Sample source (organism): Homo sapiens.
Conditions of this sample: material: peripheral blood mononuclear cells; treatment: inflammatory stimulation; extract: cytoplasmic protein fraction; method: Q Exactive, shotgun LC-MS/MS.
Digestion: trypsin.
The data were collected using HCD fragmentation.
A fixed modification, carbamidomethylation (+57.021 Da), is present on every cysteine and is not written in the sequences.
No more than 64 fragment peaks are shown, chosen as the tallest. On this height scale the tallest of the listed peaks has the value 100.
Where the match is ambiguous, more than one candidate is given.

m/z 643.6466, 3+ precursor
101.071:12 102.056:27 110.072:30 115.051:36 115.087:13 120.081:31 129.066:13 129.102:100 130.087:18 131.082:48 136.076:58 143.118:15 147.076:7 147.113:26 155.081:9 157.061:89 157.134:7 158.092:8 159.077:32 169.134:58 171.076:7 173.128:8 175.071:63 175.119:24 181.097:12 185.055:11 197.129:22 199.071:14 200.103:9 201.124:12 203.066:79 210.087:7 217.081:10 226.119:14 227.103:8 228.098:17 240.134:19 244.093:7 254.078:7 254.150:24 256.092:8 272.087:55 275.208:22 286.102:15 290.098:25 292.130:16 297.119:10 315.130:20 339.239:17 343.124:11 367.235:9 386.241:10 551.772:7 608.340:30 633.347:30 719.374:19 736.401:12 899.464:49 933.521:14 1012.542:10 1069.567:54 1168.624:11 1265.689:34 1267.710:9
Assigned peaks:
147.113 y1
275.208 y2
608.340 y5
736.401 y6
899.464 y7
1012.542 y8
1069.567 y9
1265.689 y11
633.347 y11²⁺
203.066 b2
290.098 b3
129.102 y1-H2O
130.087 y1-NH3
386.241 y3-H2O
719.374 y6-NH3
185.055 b2-H2O
272.087 b3-H2O
343.124 b4-H2O
175.071 a2
131.082 SA-CO internal
159.077 SA internal
169.134 PV-CO internal
197.129 PV internal
199.071 SE-H2O internal
217.081 SE internal
227.103 EP internal
254.150 PVG internal
292.130 YQ internal
367.235 PVGI internal
101.071 imm(Q)
102.056 imm(E)
120.081 imm(F)
136.076 imm(Y)
Peptide call: SDSASSEPVGIYQGFEKK
How sure: 99%
Close rivals: none close
Molecular formula: C84H129N21O31 | Monoisotopic mass: 1927.9163 Da | From protein: Protein kinase C delta type (PRKCD, Q05655) | Protein's organism: Homo sapiens | Observed mass: 1927.918 Da | Order not fixed by the main ion series: S1-D2, A4-E7, P8-V9, G14-E16